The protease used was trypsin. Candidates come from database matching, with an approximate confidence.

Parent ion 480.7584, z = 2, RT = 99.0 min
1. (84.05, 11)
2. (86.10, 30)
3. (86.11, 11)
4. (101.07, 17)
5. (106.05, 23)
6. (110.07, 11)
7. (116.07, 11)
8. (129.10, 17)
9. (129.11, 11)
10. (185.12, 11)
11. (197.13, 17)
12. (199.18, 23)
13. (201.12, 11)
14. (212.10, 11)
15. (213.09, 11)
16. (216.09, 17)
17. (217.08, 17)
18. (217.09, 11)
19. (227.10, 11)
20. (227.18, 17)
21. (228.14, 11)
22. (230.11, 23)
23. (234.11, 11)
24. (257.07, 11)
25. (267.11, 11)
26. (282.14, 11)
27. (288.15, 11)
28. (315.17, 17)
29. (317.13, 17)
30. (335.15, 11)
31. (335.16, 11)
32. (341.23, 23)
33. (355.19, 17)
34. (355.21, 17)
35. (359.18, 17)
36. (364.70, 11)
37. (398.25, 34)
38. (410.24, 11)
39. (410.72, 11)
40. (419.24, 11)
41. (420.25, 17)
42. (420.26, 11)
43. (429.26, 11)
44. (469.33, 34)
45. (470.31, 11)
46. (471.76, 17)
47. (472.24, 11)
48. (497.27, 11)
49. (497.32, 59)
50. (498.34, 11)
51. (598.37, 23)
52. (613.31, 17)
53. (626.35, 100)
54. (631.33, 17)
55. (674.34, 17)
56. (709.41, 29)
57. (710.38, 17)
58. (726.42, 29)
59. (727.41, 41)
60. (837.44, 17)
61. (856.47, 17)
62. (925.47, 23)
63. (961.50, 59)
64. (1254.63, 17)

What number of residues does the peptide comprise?
Peptide length = 9 residues.

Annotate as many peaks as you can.
y1 +S 106.05, y2 +Q 234.11, y3 +T 335.16, b3 +RAL 341.23, b4 +G 398.25, b5 +V 497.32, b6 +E 626.35, b7 +T 727.41, y2-H2O 216.09, y2-NH3 217.08, b7-H2O 709.41, b7-NH3 710.38, b7-H2O++ 355.21, b8-H2O 837.44, b8-H2O++ 419.24, a1 129.11, a6 598.37, precursor-H2O++ 471.76, precursor-NH3++ 472.24, internal TQ-H2O 212.10, internal TQ 230.11, imm L/I 86.10, imm Q 101.07

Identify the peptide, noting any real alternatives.
RALGVETQS (confidence 99%)

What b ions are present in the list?
b3, b4, b5, b6 and b7.

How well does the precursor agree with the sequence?
Calc. m/z 480.7591, error -1.4 ppm.